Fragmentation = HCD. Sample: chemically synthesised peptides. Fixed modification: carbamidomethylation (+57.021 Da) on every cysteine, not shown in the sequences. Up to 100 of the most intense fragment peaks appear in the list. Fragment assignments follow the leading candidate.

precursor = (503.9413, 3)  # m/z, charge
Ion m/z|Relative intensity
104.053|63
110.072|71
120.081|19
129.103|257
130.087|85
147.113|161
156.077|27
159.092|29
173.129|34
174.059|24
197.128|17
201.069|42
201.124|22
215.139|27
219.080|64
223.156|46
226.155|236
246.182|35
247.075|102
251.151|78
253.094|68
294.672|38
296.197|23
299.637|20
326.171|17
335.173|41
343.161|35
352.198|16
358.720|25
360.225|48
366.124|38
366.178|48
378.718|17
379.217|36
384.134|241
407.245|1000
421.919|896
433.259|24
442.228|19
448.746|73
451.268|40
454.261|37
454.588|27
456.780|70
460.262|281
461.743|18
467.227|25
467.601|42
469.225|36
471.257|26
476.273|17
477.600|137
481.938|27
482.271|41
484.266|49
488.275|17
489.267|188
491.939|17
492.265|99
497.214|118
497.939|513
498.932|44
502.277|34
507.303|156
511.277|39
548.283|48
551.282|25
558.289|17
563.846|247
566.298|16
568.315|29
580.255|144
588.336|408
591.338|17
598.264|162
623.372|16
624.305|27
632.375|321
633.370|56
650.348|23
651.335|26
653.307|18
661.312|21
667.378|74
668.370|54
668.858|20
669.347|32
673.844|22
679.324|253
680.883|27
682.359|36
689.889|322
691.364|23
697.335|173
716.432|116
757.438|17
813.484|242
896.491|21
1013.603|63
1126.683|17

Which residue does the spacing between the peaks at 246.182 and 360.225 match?
Spacing 114.043 -> asparagine (N), residue mass 114.043.

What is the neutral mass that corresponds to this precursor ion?
Mass (neutral) 1508.802 Da, computed as (m/z − 1.00728) × 3.

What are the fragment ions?
147.113 y1 +K, 246.182 y2 +V, 360.225 y3 +N, 489.267 y4 +E, 588.336 y5 +V, 294.672 y5++, 716.432 y6 +K, 358.720 y6++, 813.484 y7 +P, 407.245 y7++, 456.780 y8++ +V, 1013.603 y9 +T, 507.303 y9++, 1126.683 y10 +I, 563.846 y10++, 632.375 y11++ +H, 421.919 y11+++, 689.889 y12++ +D, 460.262 y12+++, 247.075 b2 +MD, 384.134 b3 +H, 497.214 b4 +I, 598.264 b5 +T, 299.637 b5++, 697.335 b6 +V, 461.743 b8++ +PK, 511.277 b9++ +V, 682.359 b12++ +ENV, 129.103 y1-H2O, 130.087 y1-NH3, 471.257 y4-H2O, 623.372 y11-H2O++, 680.883 y12-H2O++, 366.124 b3-H2O, 580.255 b5-H2O, 679.324 b6-H2O, 502.277 b9-H2O++, 624.305 b11-NH3++, 673.844 b12-NH3++, 219.080 a2, 469.225 a4, 497.939 precursor-H2O+++, 173.129 internal TV-CO, 197.128 internal VP, 201.124 internal TV, 215.139 internal IT, 223.156 internal HI-CO, 226.155 internal PK, 251.151 internal HI, 253.094 internal DH, 343.161 internal VEN, 352.198 internal HIT, 366.178 internal DHI, 442.228 internal VENV, 451.268 internal HITV, 467.227 internal DHIT, 667.378 internal PKVENV, 104.053 imm M, 110.072 imm H

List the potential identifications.
MDHITVPKVENVK
Probability correct: 99%